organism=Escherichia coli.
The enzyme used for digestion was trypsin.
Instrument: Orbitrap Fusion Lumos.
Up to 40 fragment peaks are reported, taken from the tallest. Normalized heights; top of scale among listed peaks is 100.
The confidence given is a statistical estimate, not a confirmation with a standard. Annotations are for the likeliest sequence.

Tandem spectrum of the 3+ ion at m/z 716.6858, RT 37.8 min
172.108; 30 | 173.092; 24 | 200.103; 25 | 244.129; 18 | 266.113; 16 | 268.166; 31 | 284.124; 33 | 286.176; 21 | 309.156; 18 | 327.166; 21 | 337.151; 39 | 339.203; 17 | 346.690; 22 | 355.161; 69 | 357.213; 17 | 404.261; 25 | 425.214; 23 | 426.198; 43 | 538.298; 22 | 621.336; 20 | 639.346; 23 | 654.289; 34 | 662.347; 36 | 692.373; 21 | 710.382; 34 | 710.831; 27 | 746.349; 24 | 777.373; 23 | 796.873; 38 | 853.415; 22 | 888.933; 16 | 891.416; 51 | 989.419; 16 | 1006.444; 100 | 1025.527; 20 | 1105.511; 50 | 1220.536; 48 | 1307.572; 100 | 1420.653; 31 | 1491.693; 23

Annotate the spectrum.
404.261 = y3 +TRK | 662.347 = y5 +EE | 777.373 = y6 +D | 891.416 = y7 +N | 1006.444 = y8 +D | 1105.511 = y9 +V | 1220.536 = y10 +D | 1307.572 = y11 +S | 654.289 = y11^2 | 1420.653 = y12 +L | 710.831 = y12^2 | 1491.693 = y13 +A | 746.349 = y13^2 | 796.873 = y14^2 +T | 853.415 = y15^2 +L | 888.933 = y16^2 +A | 200.103 = b2 +QA | 989.419 = y8-NH3 | 284.124 = b3-NH3 | 355.161 = b4-NH3 | 425.214 = b5-H2O | 426.198 = b5-NH3 | 538.298 = b6-H2O | 639.346 = b7-H2O | 710.382 = b8-H2O | 1025.527 = b11-H2O | 172.108 = a2 | 173.092 = internal-AT | 244.129 = internal-ATA | 268.166 = internal-ALT-H2O | 286.176 = internal-ALT | 357.213 = internal-TAAL

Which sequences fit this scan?
QATAALTALSDVDNDEETRK
Assignment confidence: 0.99

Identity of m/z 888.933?
mz=888.933; ion=y16^2; description=the last 16 residues (ALTALSDVDNDEETRK), charge 2+

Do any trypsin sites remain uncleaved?
Missed cleavage count: 1; located after R19.

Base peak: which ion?
The signal at m/z 1307.572 is annotated y11: the last 11 residues (SDVDNDEETRK), charge 1+.

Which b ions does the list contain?
b2.